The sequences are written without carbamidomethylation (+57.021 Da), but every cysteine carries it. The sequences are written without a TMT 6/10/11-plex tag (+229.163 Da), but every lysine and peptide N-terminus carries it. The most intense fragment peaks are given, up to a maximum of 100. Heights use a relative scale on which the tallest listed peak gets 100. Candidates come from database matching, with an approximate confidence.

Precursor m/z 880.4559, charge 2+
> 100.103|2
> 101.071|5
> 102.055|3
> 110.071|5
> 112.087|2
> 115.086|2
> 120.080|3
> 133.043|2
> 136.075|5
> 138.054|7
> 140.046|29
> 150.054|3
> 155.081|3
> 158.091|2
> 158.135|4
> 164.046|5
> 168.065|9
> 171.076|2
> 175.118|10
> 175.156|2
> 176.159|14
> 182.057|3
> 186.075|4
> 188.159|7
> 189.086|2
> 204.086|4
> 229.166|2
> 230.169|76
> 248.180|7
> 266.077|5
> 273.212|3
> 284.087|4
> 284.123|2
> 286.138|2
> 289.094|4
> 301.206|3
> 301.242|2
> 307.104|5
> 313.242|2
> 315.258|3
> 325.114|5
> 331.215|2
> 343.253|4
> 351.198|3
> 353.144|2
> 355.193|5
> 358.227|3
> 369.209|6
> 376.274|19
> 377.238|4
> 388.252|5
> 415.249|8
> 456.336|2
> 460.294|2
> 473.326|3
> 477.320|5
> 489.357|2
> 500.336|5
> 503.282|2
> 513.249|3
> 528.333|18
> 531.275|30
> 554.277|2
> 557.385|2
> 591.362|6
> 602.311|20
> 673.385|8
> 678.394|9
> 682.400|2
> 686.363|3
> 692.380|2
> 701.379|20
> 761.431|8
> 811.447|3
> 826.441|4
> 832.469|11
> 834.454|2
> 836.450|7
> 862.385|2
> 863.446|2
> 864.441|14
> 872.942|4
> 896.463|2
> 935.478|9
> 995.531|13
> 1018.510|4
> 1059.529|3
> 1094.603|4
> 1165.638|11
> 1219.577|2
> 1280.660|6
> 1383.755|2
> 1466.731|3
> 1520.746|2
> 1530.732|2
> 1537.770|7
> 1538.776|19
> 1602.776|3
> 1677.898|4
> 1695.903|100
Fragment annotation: 136.075 imm(Y), 230.169 tag ion, 286.138 int DAV, 376.274 y1, 388.252 a1, 460.294 y2-NH3, 477.320 y2, 503.282 a2, 531.275 b2, 591.362 y3, 602.311 b3, 673.385 a4, 678.394 y4, 701.379 b4, 761.431 y5-CH4SO, 832.469 y6-CH4SO, 836.450 a5, 864.441 b5, 896.463 y6, 935.478 b6, 995.531 y7-CH4SO, 1018.510 b7-CH4SO, 1059.529 y7, 1094.603 y8-CH4SO, 1165.638 y9-CH4SO, 1280.660 y10-CH4SO
Best hit: WDAVYAM(ox)SNTK (very high)
Theoretical neutral mass: 1758.9017 Da | Intensity explained: 42% | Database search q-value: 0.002 | Protein match: Microtubule-actin cross-linking factor 1 (NEMVEDRAFT_v1g189121, A7SF35) | Taxon: Nematostella vectensis | Order taken from the database: W1-D2

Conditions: Material from Nematostella vectensis was analysed. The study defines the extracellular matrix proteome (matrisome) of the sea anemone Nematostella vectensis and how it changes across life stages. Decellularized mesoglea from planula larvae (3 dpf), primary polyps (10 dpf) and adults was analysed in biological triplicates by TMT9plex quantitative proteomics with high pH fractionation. Sample conditions: material: decellularized mesoglea (extracellular matrix). Digestion enzyme: trypsin. MS/MS acquired on Q Exactive.